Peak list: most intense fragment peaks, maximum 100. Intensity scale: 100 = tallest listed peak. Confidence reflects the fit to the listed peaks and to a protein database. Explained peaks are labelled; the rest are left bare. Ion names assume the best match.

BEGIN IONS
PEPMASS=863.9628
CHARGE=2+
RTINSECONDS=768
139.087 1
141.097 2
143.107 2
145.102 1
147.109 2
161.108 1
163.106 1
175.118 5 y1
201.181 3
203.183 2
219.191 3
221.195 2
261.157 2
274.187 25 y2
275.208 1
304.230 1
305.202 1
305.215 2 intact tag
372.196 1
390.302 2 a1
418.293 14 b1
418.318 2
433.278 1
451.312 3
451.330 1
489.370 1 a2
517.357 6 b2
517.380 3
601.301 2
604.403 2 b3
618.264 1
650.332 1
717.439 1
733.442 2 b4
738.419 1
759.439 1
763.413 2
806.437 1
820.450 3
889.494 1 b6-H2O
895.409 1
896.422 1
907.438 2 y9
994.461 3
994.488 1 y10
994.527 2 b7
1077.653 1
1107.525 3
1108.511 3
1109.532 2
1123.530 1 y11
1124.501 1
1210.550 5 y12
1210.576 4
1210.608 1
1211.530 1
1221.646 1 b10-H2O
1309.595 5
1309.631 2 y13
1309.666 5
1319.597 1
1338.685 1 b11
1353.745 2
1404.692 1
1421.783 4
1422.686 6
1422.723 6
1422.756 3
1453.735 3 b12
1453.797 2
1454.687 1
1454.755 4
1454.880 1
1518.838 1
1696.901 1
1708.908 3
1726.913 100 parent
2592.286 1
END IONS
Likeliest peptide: (itraq8)-LVSESSSSSAVDVR
Conf.: 99%
Modifications: an iTRAQ 8-plex tag on the N-terminus
Theoretical neutral mass: 1725.9052 Da
Cleavages seen: 9 of 13
Stretches of unproven order: S8-V11

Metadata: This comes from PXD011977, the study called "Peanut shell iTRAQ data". The sample material stems from Arachis hypogaea. Experimental condition: run type: fraction series; material: shell; extract: high-pH reversed-phase peptide fraction; itraq channels: mixed treatment conditions. The proteins had been digested by trypsin. The measurements were made on TripleTOF 5600.